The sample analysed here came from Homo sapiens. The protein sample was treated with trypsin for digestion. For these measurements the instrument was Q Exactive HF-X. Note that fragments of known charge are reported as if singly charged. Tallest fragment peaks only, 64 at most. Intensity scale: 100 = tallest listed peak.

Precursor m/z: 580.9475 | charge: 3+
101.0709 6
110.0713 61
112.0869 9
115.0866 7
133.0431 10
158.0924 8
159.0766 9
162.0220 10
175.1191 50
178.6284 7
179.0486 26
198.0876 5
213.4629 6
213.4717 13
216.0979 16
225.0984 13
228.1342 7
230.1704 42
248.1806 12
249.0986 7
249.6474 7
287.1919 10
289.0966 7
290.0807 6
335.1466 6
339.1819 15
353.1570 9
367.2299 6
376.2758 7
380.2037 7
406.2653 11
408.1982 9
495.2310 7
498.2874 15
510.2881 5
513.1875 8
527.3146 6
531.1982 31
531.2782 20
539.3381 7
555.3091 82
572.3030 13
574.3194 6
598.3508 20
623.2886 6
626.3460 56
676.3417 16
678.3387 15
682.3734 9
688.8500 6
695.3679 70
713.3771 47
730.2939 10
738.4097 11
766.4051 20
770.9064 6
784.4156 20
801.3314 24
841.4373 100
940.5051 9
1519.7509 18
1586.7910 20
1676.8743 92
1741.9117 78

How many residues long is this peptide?
Number of residues: 16.

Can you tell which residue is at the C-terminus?
It is cysteine (C).

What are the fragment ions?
{"y1+ +C[+57.0215]": 179.0486, "y4+ +HSQ": 531.1982, "y6+ +AQ": 730.2939, "y7+ +A": 801.3314, "b1+ +[+229.1629]-G": 287.1919, "b3+ +PN": 498.2874, "b4+ +G": 555.3091, "b5+ +A": 626.3460, "b6+ +S": 713.3771, "b7+ +A": 784.4156, "b8+ +G": 841.4373, "b9+ +V": 940.5051, "y2-H2O+": 289.0966, "y2-NH3+": 290.0807, "y4-H2O+": 513.1875, "b6-H2O+": 695.3679, "b7-H2O+": 766.4051, "a4+": 527.3146, "a5+": 598.3508, "internal-AS": 159.0766, "internal-SQ-H2O": 198.0876, "internal-SQ": 216.0979, "internal-HS": 225.0984, "internal-AGV": 228.1342, "internal-QHS-H2O": 335.1466, "internal-QHS": 353.1570, "internal-AAQH": 408.1982, "imm(Q)": 101.0709, "imm(H)": 110.0713, "imm(C(cam))": 133.0431, "cleaved tag": 230.1704}

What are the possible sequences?
[+229.1629]-GPNGASAGVAAQHSQC[+57.0215] (confident, 99%)

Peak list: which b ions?
b1, b3, b4, b5, b6, b7, b8 and b9.

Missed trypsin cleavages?
The peptide contains none.

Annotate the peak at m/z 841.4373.
The ion b8+ gives the peak at m/z 841.4373; it corresponds to the first 8 residues (GPNGASAG), charge 1+.